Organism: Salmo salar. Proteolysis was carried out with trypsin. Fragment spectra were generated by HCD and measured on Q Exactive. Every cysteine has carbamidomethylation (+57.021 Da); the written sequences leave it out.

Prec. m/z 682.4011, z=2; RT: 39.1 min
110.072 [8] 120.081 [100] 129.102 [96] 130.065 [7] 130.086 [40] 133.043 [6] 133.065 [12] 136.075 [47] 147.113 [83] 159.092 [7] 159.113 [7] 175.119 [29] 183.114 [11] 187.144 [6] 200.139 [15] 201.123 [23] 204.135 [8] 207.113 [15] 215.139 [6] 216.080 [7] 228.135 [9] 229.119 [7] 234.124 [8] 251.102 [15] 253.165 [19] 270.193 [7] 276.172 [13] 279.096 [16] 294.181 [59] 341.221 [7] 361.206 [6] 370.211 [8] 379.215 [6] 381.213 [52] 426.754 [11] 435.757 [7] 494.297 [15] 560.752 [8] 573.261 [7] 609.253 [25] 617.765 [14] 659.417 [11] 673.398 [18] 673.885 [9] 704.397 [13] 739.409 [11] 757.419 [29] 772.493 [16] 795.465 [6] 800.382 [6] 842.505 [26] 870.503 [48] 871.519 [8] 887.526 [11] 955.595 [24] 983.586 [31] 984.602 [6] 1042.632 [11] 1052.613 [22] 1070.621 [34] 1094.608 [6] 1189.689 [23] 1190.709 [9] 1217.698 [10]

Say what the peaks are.
147.11 -> y1+, 294.18 -> y2+, 381.21 -> y3+, 494.30 -> y4+, 795.47 -> y7+, 1094.61 -> y10+, 270.19 -> b2+, 757.42 -> b7+, 379.22 -> b7++, 870.50 -> b8+, 435.76 -> b8++, 983.59 -> b9+, 1070.62 -> b10+, 1217.70 -> b11+, 129.10 -> y1-H2O+, 130.09 -> y1-NH3+, 276.17 -> y2-H2O+, 253.17 -> b2-NH3+, 739.41 -> b7-H2O+, 370.21 -> b7-H2O++, 426.75 -> b8-H2O++, 1052.61 -> b10-H2O+, 842.51 -> a8+, 955.60 -> a9+, 1042.63 -> a10+, 1189.69 -> a11+, 673.40 -> prec-H2O++, 673.89 -> prec-NH3++, 183.11 -> SI-H2O internal, 187.14 -> IT-CO internal, 201.12 -> SI internal, 215.14 -> IT internal, 120.08 -> immonium F

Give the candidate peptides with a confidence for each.
IREGITSILSFK (99%)

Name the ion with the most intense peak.
m/z 120.081 is due to immonium F, that is, the immonium ion of phenylalanine.

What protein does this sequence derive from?
Complement C5 isoform X1 (c5, A0A1S3PRG9), residues 1064 to 1075.